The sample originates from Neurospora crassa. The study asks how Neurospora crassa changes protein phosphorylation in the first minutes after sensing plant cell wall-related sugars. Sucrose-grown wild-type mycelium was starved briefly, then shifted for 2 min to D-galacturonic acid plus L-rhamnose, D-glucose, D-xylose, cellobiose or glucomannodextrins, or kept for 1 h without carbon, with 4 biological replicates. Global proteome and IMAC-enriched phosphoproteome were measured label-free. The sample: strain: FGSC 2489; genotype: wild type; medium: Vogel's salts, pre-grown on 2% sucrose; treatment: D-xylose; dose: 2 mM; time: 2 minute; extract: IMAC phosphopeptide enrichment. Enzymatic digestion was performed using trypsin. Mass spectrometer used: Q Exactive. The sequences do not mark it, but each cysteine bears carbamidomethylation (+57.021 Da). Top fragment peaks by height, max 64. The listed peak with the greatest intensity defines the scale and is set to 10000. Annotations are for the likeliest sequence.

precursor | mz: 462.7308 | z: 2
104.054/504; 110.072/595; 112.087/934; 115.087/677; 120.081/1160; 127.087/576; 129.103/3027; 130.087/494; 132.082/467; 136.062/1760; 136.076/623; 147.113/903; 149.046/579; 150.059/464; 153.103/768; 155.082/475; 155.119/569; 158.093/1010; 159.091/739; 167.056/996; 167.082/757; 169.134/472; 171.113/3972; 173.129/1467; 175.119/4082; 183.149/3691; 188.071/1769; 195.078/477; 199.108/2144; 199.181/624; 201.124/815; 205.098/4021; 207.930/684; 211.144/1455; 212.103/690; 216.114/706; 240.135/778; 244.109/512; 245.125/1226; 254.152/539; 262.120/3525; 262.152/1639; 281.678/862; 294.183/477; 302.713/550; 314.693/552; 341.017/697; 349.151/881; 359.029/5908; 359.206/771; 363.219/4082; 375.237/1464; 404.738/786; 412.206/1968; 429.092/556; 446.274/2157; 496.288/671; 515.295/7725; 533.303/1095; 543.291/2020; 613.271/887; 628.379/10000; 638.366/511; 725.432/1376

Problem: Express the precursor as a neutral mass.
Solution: 923.447 Da, which is the difference m/z − 1.00728 multiplied by 2.

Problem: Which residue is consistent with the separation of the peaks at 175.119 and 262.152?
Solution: The step is 87.033; serine (S) has residue mass 87.032 and matches it.

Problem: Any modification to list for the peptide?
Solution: The answer is yes: phosphorylation on S4.

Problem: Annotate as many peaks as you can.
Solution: {"imm(R-NH3)": 112.087, "y1-NH3": 158.093, "a2": 171.113, "int(IS-CO)": 173.129, "y1": 175.119, "int(PL-CO)": 183.149, "b2": 199.108, "int(IS)": 201.124, "int(PL)": 211.144, "y2-NH3": 245.125, "y2": 262.152, "b3-H2O": 294.183, "y6-H3PO4²⁺": 314.693, "y7-H3PO4²⁺": 363.219, "y3": 375.237, "y7²⁺": 412.206, "y4": 446.274, "y5-H3PO4": 515.295, "y5": 613.271, "y6-H3PO4": 628.379, "y7-H3PO4": 725.432}

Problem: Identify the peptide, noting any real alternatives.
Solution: TPLS[Phospho]AISR
Est. probability: 0.99
Also possible: none

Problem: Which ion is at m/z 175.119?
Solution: m/z 175.119, ion y1, the last residue (R), charge 1+.

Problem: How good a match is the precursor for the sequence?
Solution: Taking 462.7312 as the calculated m/z, the error equals -0.8 ppm.

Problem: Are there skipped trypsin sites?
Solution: No site was missed.

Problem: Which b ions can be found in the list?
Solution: b2.